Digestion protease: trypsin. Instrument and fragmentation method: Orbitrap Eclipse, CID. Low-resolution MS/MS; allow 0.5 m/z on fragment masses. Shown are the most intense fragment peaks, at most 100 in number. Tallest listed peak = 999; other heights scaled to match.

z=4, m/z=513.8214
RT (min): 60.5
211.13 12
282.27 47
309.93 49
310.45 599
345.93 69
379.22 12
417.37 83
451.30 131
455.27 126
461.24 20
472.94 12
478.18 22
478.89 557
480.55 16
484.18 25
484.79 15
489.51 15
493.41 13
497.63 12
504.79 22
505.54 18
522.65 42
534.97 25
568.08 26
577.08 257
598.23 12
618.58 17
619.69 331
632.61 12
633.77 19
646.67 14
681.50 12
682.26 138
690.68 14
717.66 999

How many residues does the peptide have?
Length: 11 residues.

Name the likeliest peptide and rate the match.
[TMTpro]-NK[TMTpro]DSVPLAPAK[TMTpro], 99%

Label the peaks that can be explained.
717.66 is b_8++ | 310.45 is y_3++ | 619.69 is y_3+ | 577.08 is b_5++ | 682.26 is b_7++ | 345.93 is y_4++ | 522.65 is y_2+ | 568.08 is b_5-H2O++ | 484.18 is b_3++ | 534.97 is y_8-H2O++

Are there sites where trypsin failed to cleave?
1 left uncut: after K2.

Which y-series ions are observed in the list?
y2, y3 and y4.

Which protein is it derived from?
Microtubule-associated protein 6 (Map6, Q7TSJ2), residues 674 to 684.